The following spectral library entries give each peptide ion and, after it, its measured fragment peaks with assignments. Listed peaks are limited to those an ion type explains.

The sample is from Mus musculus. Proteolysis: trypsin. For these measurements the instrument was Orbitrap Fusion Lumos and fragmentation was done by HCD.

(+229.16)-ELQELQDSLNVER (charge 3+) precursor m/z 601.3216
[158.092,26] y1-NH3, [173.128,39] int SL-CO, [175.119,205] y1, [201.123,50] int SL, [228.134,45] int LN, [229.118,36] int VE, [230.170,133] whole tag, [242.149,44] int LQ
[244.093,53] int QD, [287.134,35] y2-NH3, [304.161,66] y2, [315.166,37] int SLN, [331.218,53] a1, [359.213,268] b1, [403.230,79] y3, [444.301,51] a2
[472.297,463] b2, [500.246,74] y4-NH3, [517.273,161] y4, [572.361,75] a3, [630.356,98] y5, [701.403,212] a4, [712.372,49] b4-NH3, [717.389,325] y6
[729.398,1000] b4, [814.405,30] y7-H2O, [814.487,27] a5, [815.489,27] a5 isotope, [832.415,399] y7, [842.482,140] b5, [942.463,40] y8-H2O, [943.451,156] y8-NH3
[960.474,222] y8, [961.477,254] y8 isotope
Probability correct: 99%

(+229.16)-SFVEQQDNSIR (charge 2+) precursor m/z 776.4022
[120.081,140] Imm-F, [158.092,98] y1-NH3, [175.119,655] y1, [230.170,1000] whole tag, [288.203,109] y2, [289.207,290] a1, [317.202,351] b1, [375.235,111] y3
[436.276,208] a2, [464.270,360] b2, [472.252,133] y4-NH3, [489.278,932] y4, [535.343,177] a3, [563.338,430] b3, [604.304,82] y5, [692.381,434] b4
[767.895,165] p-NH3 2+, [820.439,169] b5, [860.418,196] y7, [948.498,115] b6, [989.461,190] y8, [990.468,217] y8 isotope, [1063.526,222] b7, [1088.534,122] y9
[1177.568,125] b8, [1178.572,136] b8 isotope, [1235.606,100] y10
Probability correct: 99%

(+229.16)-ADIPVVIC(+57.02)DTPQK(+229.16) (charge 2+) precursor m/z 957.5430
[169.133,37] int PV-CO, [197.128,69] int PV, [226.119,114] int PQ, [230.170,362] whole tag, [273.212,38] a1, [296.197,67] int PVV, [301.207,69] b1, [376.276,386] y1
[416.234,1000] b2, [501.324,89] a3, [529.318,292] b3, [601.387,399] y3, [626.371,93] b4, [697.445,32] a5, [702.435,233] y4, [725.440,135] b5
[796.512,39] a6, [817.461,65] y5, [824.508,115] b6, [937.592,45] b7, [938.593,48] b7 isotope, [977.491,109] y6, [1090.576,68] y7, [1091.578,90] y7 isotope
[1189.643,53] y8, [1190.646,71] y8 isotope, [1212.650,47] b9, [1385.763,93] y10
Probability correct: 99%

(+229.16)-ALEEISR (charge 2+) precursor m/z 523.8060
[157.108,17] y1-H2O, [158.092,159] y1-NH3, [175.119,412] y1, [201.123,18] int IS, [215.139,29] int LE-CO, [230.170,294] whole tag, [241.082,18] int EE-H2O, [243.134,57] int LE
[245.124,169] y2-NH3, [259.093,36] int EE, [262.151,56] y2, [273.213,106] a1, [301.207,219] b1, [354.166,15] int LEE-H2O, [357.225,26] y3-H2O, [358.209,58] y3-NH3
[372.177,72] int LEE, [375.235,219] y3, [386.297,57] a2, [414.292,188] b2, [486.267,27] y4-H2O, [504.278,189] y4, [514.801,208] p-H2O 2+, [515.339,66] a3
[543.334,467] b3, [615.308,18] y5-H2O, [633.320,94] y5, [644.382,202] a4, [672.377,1000] b4, [746.405,197] y6, [757.466,94] a5, [785.460,332] b5
[844.497,44] a6, [854.482,45] b6-H2O, [872.493,80] b6
Probability correct: 95%